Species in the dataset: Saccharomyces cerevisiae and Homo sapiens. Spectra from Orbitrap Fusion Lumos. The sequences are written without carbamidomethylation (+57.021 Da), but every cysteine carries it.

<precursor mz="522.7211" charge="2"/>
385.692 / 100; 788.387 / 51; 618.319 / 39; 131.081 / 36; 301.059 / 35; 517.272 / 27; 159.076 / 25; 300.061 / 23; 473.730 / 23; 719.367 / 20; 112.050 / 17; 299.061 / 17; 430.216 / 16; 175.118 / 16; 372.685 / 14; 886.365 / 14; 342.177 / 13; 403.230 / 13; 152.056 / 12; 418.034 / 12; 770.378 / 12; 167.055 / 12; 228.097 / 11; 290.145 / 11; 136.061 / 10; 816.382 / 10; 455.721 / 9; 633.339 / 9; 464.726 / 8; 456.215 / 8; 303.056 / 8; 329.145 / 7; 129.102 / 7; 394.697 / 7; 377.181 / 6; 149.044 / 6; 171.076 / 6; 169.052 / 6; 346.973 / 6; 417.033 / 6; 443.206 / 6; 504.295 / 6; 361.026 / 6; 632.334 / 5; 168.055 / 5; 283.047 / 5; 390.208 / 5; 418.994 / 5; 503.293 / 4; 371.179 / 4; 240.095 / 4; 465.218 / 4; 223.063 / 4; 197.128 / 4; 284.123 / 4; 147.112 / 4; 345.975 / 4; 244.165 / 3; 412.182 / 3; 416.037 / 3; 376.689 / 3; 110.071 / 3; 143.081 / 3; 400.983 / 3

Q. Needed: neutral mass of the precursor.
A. The m/z less the proton mass (1.00728), all multiplied by 2, is 1043.428 Da.

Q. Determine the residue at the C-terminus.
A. R (arginine).

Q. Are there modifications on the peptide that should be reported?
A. Yes. Present: phosphorylation on S3.

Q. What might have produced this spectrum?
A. SAS(ph)TTNLDR, 99%

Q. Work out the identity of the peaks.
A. y7-H3PO4 788.387, y5 618.319, a2 131.081, y4 517.272, b2 159.076, prec-H3PO4²⁺ 473.730, y6 719.367, y8-H3PO4²⁺ 430.216, y1 175.118, y7 886.365, y3 403.230, b3-H3PO4 228.097, y2 290.145, b4-H3PO4 329.145, y7-H3PO4²⁺ 394.697

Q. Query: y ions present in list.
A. y1, y2, y3, y4, y5, y6 and y7.

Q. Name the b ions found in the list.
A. b2.